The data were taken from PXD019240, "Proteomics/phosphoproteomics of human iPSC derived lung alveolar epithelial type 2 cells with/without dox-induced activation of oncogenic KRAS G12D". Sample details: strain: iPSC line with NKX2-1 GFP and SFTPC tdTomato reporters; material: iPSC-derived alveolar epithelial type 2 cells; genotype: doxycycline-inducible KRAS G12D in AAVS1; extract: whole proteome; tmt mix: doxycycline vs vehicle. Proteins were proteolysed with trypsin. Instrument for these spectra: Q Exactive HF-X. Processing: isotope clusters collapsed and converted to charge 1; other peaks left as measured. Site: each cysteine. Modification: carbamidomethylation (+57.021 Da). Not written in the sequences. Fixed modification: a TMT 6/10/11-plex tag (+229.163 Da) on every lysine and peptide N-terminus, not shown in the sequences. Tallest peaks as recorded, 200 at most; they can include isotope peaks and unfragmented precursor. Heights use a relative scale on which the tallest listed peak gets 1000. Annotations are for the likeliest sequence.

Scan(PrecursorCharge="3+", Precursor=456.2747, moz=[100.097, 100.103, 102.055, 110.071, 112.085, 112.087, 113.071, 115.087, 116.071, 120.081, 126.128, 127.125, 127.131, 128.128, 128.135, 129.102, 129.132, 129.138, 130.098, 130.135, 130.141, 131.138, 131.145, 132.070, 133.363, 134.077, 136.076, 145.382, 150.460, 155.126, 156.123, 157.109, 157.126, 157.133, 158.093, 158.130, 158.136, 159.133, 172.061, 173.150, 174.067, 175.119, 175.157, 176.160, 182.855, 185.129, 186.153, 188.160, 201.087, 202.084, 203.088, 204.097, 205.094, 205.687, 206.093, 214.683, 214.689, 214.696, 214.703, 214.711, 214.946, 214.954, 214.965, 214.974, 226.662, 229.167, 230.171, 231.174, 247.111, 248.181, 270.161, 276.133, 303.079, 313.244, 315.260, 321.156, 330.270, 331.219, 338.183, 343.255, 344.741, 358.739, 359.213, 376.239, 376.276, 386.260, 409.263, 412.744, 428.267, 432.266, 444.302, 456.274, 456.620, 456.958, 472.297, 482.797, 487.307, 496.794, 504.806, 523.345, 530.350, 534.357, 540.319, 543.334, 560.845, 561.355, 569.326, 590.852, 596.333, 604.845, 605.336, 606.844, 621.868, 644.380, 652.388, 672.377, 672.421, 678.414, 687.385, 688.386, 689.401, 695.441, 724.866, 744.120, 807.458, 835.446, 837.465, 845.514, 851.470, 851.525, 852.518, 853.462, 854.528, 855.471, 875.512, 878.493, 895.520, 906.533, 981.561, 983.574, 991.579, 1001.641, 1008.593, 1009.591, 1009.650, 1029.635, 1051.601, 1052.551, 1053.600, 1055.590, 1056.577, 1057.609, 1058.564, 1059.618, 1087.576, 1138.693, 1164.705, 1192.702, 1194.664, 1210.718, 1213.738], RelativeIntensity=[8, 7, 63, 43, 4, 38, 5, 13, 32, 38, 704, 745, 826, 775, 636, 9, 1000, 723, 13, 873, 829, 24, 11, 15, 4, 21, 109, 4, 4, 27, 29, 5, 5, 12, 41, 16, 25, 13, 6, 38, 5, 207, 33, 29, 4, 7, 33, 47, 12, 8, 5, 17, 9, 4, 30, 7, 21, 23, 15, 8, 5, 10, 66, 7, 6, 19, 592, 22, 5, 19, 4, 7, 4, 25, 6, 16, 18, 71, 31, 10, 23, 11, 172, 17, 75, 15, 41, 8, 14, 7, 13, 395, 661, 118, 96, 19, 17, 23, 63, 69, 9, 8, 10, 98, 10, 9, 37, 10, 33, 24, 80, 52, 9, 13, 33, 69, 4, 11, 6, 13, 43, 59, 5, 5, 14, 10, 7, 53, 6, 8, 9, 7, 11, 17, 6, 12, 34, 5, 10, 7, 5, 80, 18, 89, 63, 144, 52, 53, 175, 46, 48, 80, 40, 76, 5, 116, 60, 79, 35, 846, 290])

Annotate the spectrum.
[(102.06, "imm E"), (112.09, "imm R-NH3"), (126.13, "reporter"), (127.13, "reporter"), (127.13, "reporter"), (128.13, "reporter"), (128.14, "reporter"), (129.13, "reporter"), (129.14, "reporter"), (130.14, "reporter"), (130.14, "reporter"), (131.14, "reporter"), (131.15, "reporter"), (136.08, "imm Y"), (157.11, "y1-H2O+"), (158.09, "y1-NH3+"), (175.12, "y1+"), (230.17, "intact tag"), (231.17, "intact tag isotope"), (321.16, "y2-NH3+"), (331.22, "a1+"), (338.18, "y2+"), (359.21, "b1+"), (412.74, "y4++"), (444.30, "a2+"), (456.27, "prec+++"), (472.30, "b2+"), (504.81, "y6++"), (543.33, "b3+"), (644.38, "a4+"), (672.38, "b4+"), (678.41, "y3-NH3+"), (695.44, "y3+"), (807.46, "y4-NH3+"), (878.49, "y5-NH3+"), (895.52, "y5+"), (991.58, "y6-NH3+"), (1001.64, "a5+"), (1029.64, "b5+"), (1164.71, "a6+"), (1192.70, "b6+")]

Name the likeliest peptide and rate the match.
1. ELAEKYR (99%)

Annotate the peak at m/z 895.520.
m/z 895.520 is identified as y5+, representing the last 5 residues (AEKYR), charge 1+.

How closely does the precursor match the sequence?
Compared with the calculated m/z (456.2747), the error amounts to +0.1 ppm.